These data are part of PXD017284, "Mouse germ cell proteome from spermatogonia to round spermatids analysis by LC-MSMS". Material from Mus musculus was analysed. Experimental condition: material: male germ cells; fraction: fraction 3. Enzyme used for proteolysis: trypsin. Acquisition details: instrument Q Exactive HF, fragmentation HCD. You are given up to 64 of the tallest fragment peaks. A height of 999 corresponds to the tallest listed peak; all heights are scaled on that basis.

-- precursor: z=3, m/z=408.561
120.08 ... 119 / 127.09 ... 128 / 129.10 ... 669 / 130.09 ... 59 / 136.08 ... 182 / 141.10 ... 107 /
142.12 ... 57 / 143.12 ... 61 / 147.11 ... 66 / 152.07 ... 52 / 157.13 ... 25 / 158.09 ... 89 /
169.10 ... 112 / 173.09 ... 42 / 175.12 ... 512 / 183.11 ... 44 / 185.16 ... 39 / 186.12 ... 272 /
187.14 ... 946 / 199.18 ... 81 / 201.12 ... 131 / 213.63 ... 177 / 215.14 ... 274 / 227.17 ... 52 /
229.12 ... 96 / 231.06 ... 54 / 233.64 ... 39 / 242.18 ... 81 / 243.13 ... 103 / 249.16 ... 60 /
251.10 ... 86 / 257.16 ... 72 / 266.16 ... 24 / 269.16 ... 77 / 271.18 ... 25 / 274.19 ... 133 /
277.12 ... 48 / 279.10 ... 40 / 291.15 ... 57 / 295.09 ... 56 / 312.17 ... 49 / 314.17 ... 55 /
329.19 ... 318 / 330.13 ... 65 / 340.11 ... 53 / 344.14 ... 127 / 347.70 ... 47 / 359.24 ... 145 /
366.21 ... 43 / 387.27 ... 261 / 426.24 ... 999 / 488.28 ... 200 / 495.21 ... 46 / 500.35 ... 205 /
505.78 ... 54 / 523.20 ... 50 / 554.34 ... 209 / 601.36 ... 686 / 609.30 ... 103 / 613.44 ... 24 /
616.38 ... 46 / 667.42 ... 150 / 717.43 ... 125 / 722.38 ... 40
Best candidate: NVDDILKPPGR
Confidence: 0.99
Elemental formula: C53H90N16O17 | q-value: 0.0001 | Precursor neutral mass: 1222.661 Da | Residues the ladder does not order: N1-V2, D3-I5, P9-G10
Fragment matches:
120.08 ... 119 "?" / 127.09 ... 128 "?" / 129.10 ... 669 "?" / 130.09 ... 59 "?" / 136.08 ... 182 "?" / 141.10 ... 107 "?" /
142.12 ... 57 "?" / 143.12 ... 61 "?" / 147.11 ... 66 "?" / 152.07 ... 52 "?" / 157.13 ... 25 "?" / 158.09 ... 89 "y1-NH3" /
169.10 ... 112 "?" / 173.09 ... 42 "?" / 175.12 ... 512 "y1" / 183.11 ... 44 "?" / 185.16 ... 39 "?" / 186.12 ... 272 "a2" /
187.14 ... 946 "?" / 199.18 ... 81 "?" / 201.12 ... 131 "?" / 213.63 ... 177 "y4^2" / 215.14 ... 274 "?" / 227.17 ... 52 "?" /
229.12 ... 96 "?" / 231.06 ... 54 "?" / 233.64 ... 39 "?" / 242.18 ... 81 "?" / 243.13 ... 103 "?" / 249.16 ... 60 "?" /
251.10 ... 86 "?" / 257.16 ... 72 "?" / 266.16 ... 24 "?" / 269.16 ... 77 "y5-NH3^2" / 271.18 ... 25 "?" / 274.19 ... 133 "?" /
277.12 ... 48 "?" / 279.10 ... 40 "?" / 291.15 ... 57 "?" / 295.09 ... 56 "?" / 312.17 ... 49 "y3-NH3" / 314.17 ... 55 "?" /
329.19 ... 318 "y3" / 330.13 ... 65 "VDD internal" / 340.11 ... 53 "?" / 344.14 ... 127 "DDI internal" / 347.70 ... 47 "?" / 359.24 ... 145 "?" /
366.21 ... 43 "?" / 387.27 ... 261 "?" / 426.24 ... 999 "y4" / 488.28 ... 200 "?" / 495.21 ... 46 "?" / 500.35 ... 205 "?" /
505.78 ... 54 "y9^2" / 523.20 ... 50 "?" / 554.34 ... 209 "y5" / 601.36 ... 686 "?" / 609.30 ... 103 "?" / 613.44 ... 24 "?" /
616.38 ... 46 "?" / 667.42 ... 150 "y6" / 717.43 ... 125 "?" / 722.38 ... 40 "?"
Another precursor seems to contribute: HKDIDILIVR/3 at m/z 407.91, with 266.16: b2; 274.19: y2; 387.27: y3; 500.35: y4; 609.30: b5; 613.44: y5; 722.38: b6